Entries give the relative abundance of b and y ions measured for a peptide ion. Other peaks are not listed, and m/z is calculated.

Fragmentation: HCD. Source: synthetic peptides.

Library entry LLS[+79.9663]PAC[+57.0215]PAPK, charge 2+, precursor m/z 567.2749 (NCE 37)
[147.113] 16 y1
[227.175] 22 b2
[244.166] 100 y2
[286.647] 3 y5^2+
[315.203] 15 y3
[370.692] 33 y7^2+
[394.174] 12 b3
[412.255] 73 y4
[562.264] 2 b5
[572.286] 60 y5
[643.323] 36 y6
[740.376] 67 y7
[890.384] 2 b8
[907.374] 5 y8

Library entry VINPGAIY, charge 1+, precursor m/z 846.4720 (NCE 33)
[182.081] 4 y1
[213.160] 21 b2
[295.165] 10 y2
[327.203] 31 b3
[366.202] 2 y3
[423.224] 2 y4
[424.255] 1 b4
[481.277] 7 b5
[520.277] 100 y5
[552.314] 35 b6
[634.320] 5 y6
[665.398] 9 b7

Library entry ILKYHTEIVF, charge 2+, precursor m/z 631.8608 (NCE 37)
[166.086] 100 y1
[227.175] 48 b2
[265.155] 45 y2
[328.200] 4 b5^2+
[355.270] 6 b3
[378.724] 17 b6^2+
[443.245] 79 b7^2+
[499.787] 8 b8^2+
[518.334] 17 b4
[608.329] 1 y5
[655.393] 23 b5
[745.388] 9 y6
[756.440] 10 b6
[885.483] 75 b7
[908.451] 1 y7
[998.567] 20 b8
[1036.546] 5 y8
[1097.635] 2 b9
[1149.630] 2 y9

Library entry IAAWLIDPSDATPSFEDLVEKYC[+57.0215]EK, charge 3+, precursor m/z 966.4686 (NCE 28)
[147.113] 3 y1
[185.128] 16 b2
[256.166] 18 b3
[436.186] 10 y3
[442.245] 53 b4
[555.329] 32 b5
[599.249] 12 y4
[668.413] 7 b6
[727.344] 9 y5
[730.342] 2 y11^2+
[783.440] 5 b7
[822.385] 17 y13^2+
[856.387] 10 y6
[872.909] 6 y14^2+
[908.427] 9 y15^2+
[955.455] 5 y7
[965.941] 5 y16^2+
[1009.457] 6 y17^2+
[1057.983] 100 y18^2+
[1068.539] 8 y8
[1115.496] 34 y19^2+
[1172.038] 26 y20^2+
[1183.566] 5 y9
[1228.581] 15 y21^2+
[1312.609] 6 y10
[1321.620] 3 y22^2+
[1459.677] 3 y11
[1546.709] 2 y12
[1643.762] 37 y13
[1744.810] 3 y14

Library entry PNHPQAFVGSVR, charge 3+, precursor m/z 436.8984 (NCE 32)
[175.119] 20 y1
[212.103] 3 b2
[259.158] 1 y5^2+
[274.187] 4 y2
[287.640] 28 b5^2+
[323.159] 16 b6^2+
[349.162] 27 b3
[361.219] 6 y3
[396.693] 2 b7^2+
[418.241] 100 y4
[446.215] 2 b4
[480.767] 4 y9^2+
[517.309] 56 y5
[574.273] 10 b5
[606.318] 2 y11^2+
[645.310] 26 b6
[664.378] 20 y6
[735.415] 18 y7
[792.379] 11 b7
[863.473] 5 y8
[960.526] 5 y9

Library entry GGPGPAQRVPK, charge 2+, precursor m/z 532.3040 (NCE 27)
[147.113] 2 y1
[212.103] 4 b3
[244.166] 42 y2
[269.124] 16 b4
[343.234] 3 y3
[366.177] 1 b5
[398.245] 19 y7^2+
[410.725] 4 b9^2+
[426.756] 3 y8^2+
[437.214] 2 b6
[459.251] 6 b10^2+
[475.283] 100 y9^2+
[499.335] 4 y4
[503.793] 12 y10^2+
[627.394] 5 y5
[698.431] 3 y6
[721.374] 4 b8
[795.484] 29 y7
[820.442] 41 b9
[852.505] 14 y8

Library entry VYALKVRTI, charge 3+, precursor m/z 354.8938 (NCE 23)
[263.139] 3 b2
[308.711] 7 y5^2+
[334.176] 1 b3
[365.253] 11 y6^2+
[389.251] 4 y3
[400.771] 39 y7^2+
[482.303] 100 y8^2+
[488.319] 15 y4
[616.414] 14 y5
[729.498] 7 y6
[800.535] 1 y7

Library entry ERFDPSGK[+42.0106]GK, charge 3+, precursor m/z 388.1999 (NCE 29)
[147.113] 10 y1
[204.134] 22 y2
[216.134] 3 y4^2+
[274.627] 1 b4^2+
[286.151] 11 b2
[308.177] 11 y6^2+
[323.153] 1 b5^2+
[374.240] 11 y3
[431.261] 49 y4
[433.219] 5 b3
[518.293] 39 y5
[548.246] 100 b4
[615.346] 7 y6
[645.299] 7 b5

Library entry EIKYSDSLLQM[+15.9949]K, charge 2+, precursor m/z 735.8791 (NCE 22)
[243.134] 2 b2
[294.148] 7 y2
[371.229] 5 b3
[422.207] 5 y3
[534.292] 10 b4
[535.291] 7 y4
[614.816] 40 y10^2+
[671.358] 24 y11^2+
[735.407] 100 y6
[850.434] 5 y7
[937.466] 17 y8
[1049.551] 2 b9
[1100.529] 21 y9
[1228.624] 5 y10

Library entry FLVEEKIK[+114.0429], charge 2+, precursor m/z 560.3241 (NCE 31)
[261.160] 81 b2
[360.228] 5 b3
[374.240] 21 y2
[430.248] 5 y6^2+
[489.271] 2 b4
[502.335] 17 y3
[631.377] 32 y4
[760.420] 60 y5
[859.488] 100 y6
[972.572] 9 y7